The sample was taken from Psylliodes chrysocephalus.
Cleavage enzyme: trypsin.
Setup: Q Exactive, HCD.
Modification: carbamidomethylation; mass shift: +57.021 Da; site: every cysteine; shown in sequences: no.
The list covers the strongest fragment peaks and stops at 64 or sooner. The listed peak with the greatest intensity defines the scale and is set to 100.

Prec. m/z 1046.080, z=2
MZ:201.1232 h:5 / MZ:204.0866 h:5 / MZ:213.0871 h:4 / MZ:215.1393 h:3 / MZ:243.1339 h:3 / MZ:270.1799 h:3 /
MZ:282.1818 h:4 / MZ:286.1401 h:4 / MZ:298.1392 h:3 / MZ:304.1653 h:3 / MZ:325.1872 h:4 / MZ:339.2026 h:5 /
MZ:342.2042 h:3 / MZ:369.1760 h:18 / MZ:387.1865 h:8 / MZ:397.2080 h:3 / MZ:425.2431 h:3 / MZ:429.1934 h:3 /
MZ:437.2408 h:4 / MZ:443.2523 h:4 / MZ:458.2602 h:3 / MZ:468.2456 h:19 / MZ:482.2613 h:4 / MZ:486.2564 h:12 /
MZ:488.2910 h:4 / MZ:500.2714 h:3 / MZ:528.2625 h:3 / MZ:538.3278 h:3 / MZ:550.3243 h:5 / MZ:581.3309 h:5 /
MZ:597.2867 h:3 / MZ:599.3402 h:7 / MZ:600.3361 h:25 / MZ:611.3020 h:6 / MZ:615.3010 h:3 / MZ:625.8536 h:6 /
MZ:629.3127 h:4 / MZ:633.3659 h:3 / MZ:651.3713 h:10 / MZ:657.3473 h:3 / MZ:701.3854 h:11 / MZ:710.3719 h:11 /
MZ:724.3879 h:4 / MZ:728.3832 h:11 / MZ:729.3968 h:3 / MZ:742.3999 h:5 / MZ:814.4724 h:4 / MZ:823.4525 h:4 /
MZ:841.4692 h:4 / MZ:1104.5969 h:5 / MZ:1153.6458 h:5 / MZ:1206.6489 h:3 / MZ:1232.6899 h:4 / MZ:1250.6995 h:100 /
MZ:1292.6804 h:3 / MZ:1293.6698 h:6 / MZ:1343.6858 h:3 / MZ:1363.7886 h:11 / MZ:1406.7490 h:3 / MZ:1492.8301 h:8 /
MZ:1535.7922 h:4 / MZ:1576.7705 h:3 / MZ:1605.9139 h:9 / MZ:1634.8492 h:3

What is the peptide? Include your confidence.
ADVTVIELPPEIITPLQDK
Probability correct: 99%
Other candidates: -

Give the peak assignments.
VT internal	201.12
IT internal	215.14
IE internal	243.13
b3	286.14
PLQ internal	339.20
VIE internal	342.20
b4-H2O	369.18
b4	387.19
ELPP internal	437.24
TVIE internal	443.25
a5	458.26
b5-H2O	468.25
b5	486.26
PPEII internal	550.32
b6-H2O	581.33
b6	599.34
y5	600.34
y11++	625.85
PPEIIT internal	651.37
y6	701.39
b7-H2O	710.37
b7	728.38
y7	814.47
b8-H2O	823.45
b8	841.47
y10	1153.65
y11-H2O	1232.69
y11	1250.70
y12	1363.79
y13	1492.83
y14	1605.91

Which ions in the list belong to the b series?
b3, b4, b5, b6, b7 and b8.

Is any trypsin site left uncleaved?
Missed cleavages: none.

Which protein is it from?
Titin (PSYICH_LOCUS13790, A0A9P0D7V0), residues 3395 to 3413.

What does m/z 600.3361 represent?
You are looking at y5 at m/z 600.3361, which corresponds to the last 5 residues (PLQDK), charge 1+.